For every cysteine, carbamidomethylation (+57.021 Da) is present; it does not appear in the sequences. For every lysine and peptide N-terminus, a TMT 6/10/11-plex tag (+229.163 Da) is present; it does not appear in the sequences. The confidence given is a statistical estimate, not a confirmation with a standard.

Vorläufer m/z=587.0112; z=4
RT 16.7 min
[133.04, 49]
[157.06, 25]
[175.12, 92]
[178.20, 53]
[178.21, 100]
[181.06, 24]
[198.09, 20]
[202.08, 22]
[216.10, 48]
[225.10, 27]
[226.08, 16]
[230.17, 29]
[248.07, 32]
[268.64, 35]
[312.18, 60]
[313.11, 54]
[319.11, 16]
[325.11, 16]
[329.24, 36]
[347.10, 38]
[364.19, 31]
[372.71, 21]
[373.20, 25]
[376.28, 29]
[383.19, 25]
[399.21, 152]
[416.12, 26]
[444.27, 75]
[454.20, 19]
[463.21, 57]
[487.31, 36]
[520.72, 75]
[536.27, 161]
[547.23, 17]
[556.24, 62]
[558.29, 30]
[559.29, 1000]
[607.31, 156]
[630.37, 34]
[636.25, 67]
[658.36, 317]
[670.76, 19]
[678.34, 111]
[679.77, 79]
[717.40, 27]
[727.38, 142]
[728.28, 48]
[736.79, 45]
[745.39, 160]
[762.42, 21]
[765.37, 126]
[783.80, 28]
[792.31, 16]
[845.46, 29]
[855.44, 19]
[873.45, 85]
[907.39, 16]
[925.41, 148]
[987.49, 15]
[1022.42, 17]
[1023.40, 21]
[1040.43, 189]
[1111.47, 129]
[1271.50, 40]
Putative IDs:
#1 VDDVSQNSCADCSAAHSHR - 0.99
Elemental formula: C88[13C]4H146N31[15N]O36S2
Theoretical neutral mass: 2344.0123 Da
Matched intensity: 89%
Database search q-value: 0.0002
Protein: Tyrosine-protein phosphatase non-receptor type 12 (Ptpn12, P35831)
Residues the ladder does not order: none
What each peak is:
| m/z | ion |
|---|---|
| 133.04 | imm. C(cam) |
| 175.12 | y1 |
| 198.09 | int SQ-H2O |
| 202.08 | int NS |
| 216.10 | int SQ |
| 225.10 | int HS |
| 230.17 | intact tag |
| 248.07 | int SC |
| 268.64 | y4++ |
| 312.18 | y2 |
| 319.11 | int SCA |
| 329.24 | b1 |
| 347.10 | int CAD |
| 383.19 | y7++ |
| 399.21 | y3 |
| 444.27 | b2 |
| 454.20 | y8-H2O++ |
| 463.21 | y8++ |
| 520.72 | y9++ |
| 536.27 | y4 |
| 547.23 | y10-H2O++ |
| 556.24 | y10++ |
| 559.29 | b3 |
| 607.31 | y5 |
| 630.37 | a4 |
| 636.25 | y11++ |
| 658.36 | b4 |
| 670.76 | y12-H2O++ |
| 678.34 | y6 |
| 679.77 | y12++ |
| 717.40 | a5 |
| 727.38 | b5-H2O |
| 728.28 | y13-NH3++ |
| 736.79 | y13++ |
| 745.39 | b5 |
| 765.37 | y7 |
| 792.31 | y14-NH3++ |
| 845.46 | a6 |
| 855.44 | b6-H2O |
| 873.45 | b6 |
| 907.39 | y8-H2O |
| 925.41 | y8 |
| 987.49 | b7 |
| 1022.42 | y9-H2O |
| 1023.40 | y9-NH3 |
| 1040.43 | y9 |
| 1111.47 | y10 |
| 1271.50 | y11 |

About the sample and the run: Organism: Mus musculus. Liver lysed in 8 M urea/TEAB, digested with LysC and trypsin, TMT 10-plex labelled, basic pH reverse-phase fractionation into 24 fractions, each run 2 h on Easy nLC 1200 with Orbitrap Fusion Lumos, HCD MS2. The sample: run type: fraction series; material: liver; genotype: Hlcs floxed; time: 24 h fasted; tmt mix: eGFP-injected control and iCre-injected Hlcs liver knockout; fraction: 2. The peptides result from digestion with trypsin. Which instrument and fragmentation? Orbitrap Fusion Lumos and HCD.